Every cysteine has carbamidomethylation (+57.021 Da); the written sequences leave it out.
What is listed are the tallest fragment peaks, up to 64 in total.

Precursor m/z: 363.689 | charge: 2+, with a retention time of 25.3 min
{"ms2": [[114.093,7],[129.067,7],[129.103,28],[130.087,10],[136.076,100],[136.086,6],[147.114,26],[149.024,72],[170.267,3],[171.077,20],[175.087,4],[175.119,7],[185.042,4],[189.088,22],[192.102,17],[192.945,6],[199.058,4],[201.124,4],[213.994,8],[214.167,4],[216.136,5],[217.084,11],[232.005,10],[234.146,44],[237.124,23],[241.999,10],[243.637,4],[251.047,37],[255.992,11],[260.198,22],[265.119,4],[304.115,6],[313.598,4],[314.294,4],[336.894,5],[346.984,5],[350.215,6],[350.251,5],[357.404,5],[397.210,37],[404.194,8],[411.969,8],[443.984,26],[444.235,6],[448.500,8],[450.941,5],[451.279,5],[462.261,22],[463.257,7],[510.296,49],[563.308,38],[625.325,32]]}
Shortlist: {"TDIYSK": "confident, 99%"}
Stretches of unproven order: none
Ions assigned: 129.103: y1-H2O; 130.087: y1-NH3; 136.076: imm. Y; 147.114: y1; 189.088: a2; 216.136: y2-H2O; 217.084: b2; 234.146: y2; 397.210: y3; 510.296: y4; 625.325: y5

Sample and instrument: Species sampled: Homo sapiens. Cleaved with trypsin. The method of fragmentation was HCD.